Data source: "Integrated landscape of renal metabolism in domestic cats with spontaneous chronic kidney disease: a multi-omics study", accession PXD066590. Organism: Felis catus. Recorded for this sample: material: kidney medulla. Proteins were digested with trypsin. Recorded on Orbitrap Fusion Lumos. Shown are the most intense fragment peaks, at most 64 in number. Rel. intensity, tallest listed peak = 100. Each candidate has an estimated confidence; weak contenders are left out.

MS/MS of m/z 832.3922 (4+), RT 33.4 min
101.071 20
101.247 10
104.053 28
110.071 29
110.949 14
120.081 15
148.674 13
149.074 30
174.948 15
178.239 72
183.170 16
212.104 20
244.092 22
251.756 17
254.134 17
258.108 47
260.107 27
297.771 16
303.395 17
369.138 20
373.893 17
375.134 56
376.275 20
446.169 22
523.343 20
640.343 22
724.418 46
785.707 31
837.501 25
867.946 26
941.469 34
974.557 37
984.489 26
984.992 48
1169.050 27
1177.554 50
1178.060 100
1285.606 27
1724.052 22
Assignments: 376.275 = y(1) | 523.343 = y(2) | 724.418 = y(4) | 837.501 = y(5) | 974.557 = y(6) | 984.489 = y(15)++ | 1177.554 = y(19)++ | 260.107 = b(2) | 375.134 = b(3) | 446.169 = b(4) | 640.343 = y(9)-NH3++ | 1169.050 = y(19)-NH3++ | 212.104 = int NP | 244.092 = int QD | 258.108 = int DAA | 101.071 = Imm-Q | 104.053 = Imm-M | 110.071 = Imm-H | 120.081 = Imm-F | 984.992 = y(15)++ isotope | 1178.060 = y(19)++ isotope
Matches: {"MQDAAIQTNPSSDSFEGNHQGHHLSNFK(tmt)": "fairly high, 90%"}
Modifications: a TMT 6/10/11-plex tag on K28
Theoretical neutral mass: 3325.5373 Da
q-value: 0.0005
Measured neutral mass: 3325.540 Da
Order taken from the database: M1-Q2, A5-N9, P10-D13, S14-H22, S25-N26